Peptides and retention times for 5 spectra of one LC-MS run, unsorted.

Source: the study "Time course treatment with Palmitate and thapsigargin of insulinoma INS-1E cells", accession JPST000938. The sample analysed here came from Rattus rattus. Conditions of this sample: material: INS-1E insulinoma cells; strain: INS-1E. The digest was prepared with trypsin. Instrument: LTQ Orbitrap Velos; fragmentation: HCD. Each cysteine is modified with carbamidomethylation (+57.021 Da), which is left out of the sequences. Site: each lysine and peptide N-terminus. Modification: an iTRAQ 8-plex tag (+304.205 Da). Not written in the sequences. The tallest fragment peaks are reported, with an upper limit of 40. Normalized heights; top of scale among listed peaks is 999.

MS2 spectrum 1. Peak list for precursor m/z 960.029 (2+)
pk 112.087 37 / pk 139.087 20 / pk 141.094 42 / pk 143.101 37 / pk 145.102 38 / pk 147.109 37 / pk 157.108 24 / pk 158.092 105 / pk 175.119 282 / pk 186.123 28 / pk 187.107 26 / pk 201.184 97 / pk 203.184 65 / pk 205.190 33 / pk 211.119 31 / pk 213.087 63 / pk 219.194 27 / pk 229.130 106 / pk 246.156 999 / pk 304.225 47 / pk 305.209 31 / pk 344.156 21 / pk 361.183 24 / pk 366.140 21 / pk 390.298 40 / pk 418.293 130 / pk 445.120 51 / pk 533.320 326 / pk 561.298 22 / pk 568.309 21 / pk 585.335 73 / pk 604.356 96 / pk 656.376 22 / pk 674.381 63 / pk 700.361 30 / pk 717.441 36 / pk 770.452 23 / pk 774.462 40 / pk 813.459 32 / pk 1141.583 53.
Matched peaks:
  175.12 y1 +R
  246.16 y2 +A
  361.18 y3 +D
  561.30 y5 +TV
  674.38 y6 +L
  418.29 b1 +L
  533.32 b2 +D
  604.36 b3 +A
  717.44 b4 +L
  774.46 b5 +G
  157.11 y1-H2O
  158.09 y1-NH3
  229.13 y2-NH3
  344.16 y3-NH3
  656.38 y6-H2O
  813.46 y7-NH3
  390.30 a1
  112.09 immonium R-NH3
  305.21 cleaved tag
Interpretation: LDALGAEDRLTVDAR
Confidence: 0.99
Recorded at 47.9 min

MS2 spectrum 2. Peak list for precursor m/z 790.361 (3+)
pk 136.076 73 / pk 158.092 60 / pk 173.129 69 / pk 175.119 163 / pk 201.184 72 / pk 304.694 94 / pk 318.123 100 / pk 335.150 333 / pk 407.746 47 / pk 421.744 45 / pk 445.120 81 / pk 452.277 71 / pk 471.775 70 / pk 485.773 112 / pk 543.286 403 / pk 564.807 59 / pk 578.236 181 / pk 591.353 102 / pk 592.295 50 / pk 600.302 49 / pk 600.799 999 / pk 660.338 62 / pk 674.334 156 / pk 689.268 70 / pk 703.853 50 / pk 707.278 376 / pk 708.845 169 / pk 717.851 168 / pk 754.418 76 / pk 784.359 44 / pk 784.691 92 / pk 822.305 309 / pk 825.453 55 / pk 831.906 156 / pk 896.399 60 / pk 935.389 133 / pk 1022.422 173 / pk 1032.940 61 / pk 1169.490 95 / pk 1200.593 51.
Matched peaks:
  175.12 y1 +R
  335.15 y2 +C
  578.24 y4 +NE
  707.28 y5 +E
  822.31 y6 +D
  935.39 y7 +L
  1022.42 y8 +S
  1169.49 y9 +F
  452.28 b1 +F
  304.69 b2²⁺ +R
  421.74 b4²⁺ +YA
  485.77 b5²⁺ +Q
  543.29 b6²⁺ +D
  1200.59 b7 +D
  600.80 b7²⁺
  674.33 b8²⁺ +F
  717.85 b9²⁺ +S
  831.91 b11²⁺ +LD
  158.09 y1-NH3
  318.12 y2-NH3
  689.27 y5-H2O
  591.35 b2-NH3
  754.42 b3-NH3
  825.45 b4-NH3
  592.30 b7-NH3²⁺
  708.85 b9-H2O²⁺
  784.36 precursor-H2O³⁺
  784.69 precursor-NH3³⁺
  136.08 immonium Y
Interpretation: FRYAQDDFSLDENECR
Confidence: 0.99
Recorded at 45.8 min

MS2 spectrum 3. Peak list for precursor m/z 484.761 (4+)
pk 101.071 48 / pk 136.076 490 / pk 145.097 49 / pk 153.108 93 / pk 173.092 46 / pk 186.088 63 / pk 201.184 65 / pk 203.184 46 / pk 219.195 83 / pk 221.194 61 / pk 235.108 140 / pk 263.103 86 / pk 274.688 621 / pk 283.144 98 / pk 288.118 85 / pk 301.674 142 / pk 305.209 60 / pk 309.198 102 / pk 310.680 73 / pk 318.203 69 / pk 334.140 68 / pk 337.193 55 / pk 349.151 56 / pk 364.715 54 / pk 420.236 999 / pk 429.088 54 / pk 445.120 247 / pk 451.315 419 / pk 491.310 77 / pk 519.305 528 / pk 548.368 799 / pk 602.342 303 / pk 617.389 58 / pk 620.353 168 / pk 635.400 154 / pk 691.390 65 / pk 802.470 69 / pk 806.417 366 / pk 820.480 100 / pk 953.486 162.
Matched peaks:
  451.32 y1 +K
  548.37 y2 +P
  274.69 y2²⁺
  635.40 y3 +S
  318.20 y3²⁺
  820.48 y5 +GQ
  420.24 b1 +D
  519.31 b2 +V
  620.35 b3 +T
  691.39 b4 +A
  806.42 b5 +D
  953.49 b6 +F
  617.39 y3-H2O
  309.20 y3-H2O²⁺
  802.47 y5-H2O
  602.34 b3-H2O
  491.31 a2
  145.10 internal TA-CO
  173.09 internal TA
  186.09 internal GQ
  235.11 internal DF-CO
  263.10 internal DF
  288.12 internal TAD
  334.14 internal ADF
  349.15 internal YGQ
  101.07 immonium Q
  136.08 immonium Y
  305.21 cleaved tag
Interpretation: DVTADFYGQSPK
Confidence: 0.99
Recorded at 41.9 min

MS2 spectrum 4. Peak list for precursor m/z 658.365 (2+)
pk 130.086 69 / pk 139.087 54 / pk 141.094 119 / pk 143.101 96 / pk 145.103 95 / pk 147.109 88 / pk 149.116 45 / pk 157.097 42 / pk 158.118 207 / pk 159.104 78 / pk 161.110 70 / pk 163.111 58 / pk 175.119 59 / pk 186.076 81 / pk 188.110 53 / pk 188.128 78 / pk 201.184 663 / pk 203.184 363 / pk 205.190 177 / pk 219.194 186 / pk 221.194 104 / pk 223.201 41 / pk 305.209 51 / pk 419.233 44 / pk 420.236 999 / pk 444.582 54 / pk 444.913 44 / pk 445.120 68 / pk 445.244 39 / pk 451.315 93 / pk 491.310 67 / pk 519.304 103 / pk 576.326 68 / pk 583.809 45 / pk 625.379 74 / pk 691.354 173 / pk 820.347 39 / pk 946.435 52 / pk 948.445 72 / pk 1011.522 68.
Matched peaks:
  451.32 y1 +K
  625.38 y3 +SS
  420.24 b1 +D
  519.30 b2 +V
  576.33 b3 +G
  691.35 b4 +D
  491.31 a2
  305.21 cleaved tag
Interpretation: DVGDSSK
Confidence: 0.90
Recorded at 11.7 min

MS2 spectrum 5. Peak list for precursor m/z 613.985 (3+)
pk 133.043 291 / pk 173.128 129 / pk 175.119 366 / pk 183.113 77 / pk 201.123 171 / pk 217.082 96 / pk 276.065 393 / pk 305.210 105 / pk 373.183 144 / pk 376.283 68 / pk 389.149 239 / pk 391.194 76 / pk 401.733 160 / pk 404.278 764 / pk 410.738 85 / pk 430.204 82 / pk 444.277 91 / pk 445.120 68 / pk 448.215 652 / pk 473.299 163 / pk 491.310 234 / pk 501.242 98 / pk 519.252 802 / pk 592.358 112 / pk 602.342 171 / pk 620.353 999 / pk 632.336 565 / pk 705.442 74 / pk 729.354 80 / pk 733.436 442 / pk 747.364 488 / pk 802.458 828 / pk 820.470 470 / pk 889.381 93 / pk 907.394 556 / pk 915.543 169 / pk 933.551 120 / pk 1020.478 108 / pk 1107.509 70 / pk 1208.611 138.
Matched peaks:
  175.12 y1 +R
  391.19 y3 +SE
  448.22 y4 +G
  519.25 y5 +A
  632.34 y6 +L
  747.36 y7 +D
  907.39 y8 +C
  1020.48 y9 +L
  1107.51 y10 +S
  404.28 b1 +V
  491.31 b2 +S
  620.35 b3 +E
  733.44 b4 +L
  820.47 b5 +S
  933.55 b6 +L
  1208.61 b8 +CD
  373.18 y3-H2O
  430.20 y4-H2O
  501.24 y5-H2O
  729.35 y7-H2O
  889.38 y8-H2O
  473.30 b2-H2O
  602.34 b3-H2O
  802.46 b5-H2O
  915.54 b6-H2O
  376.28 a1
  592.36 a3
  705.44 a4
  173.13 internal LS-CO
  183.11 internal LS-H2O
  201.12 internal LS
  217.08 internal SE
  276.07 internal CD
  389.15 internal LCD
  133.04 immonium C(cam)
  305.21 cleaved tag
Interpretation: VSELSLCDLAGSER
Confidence: 0.99
Recorded at 51.4 min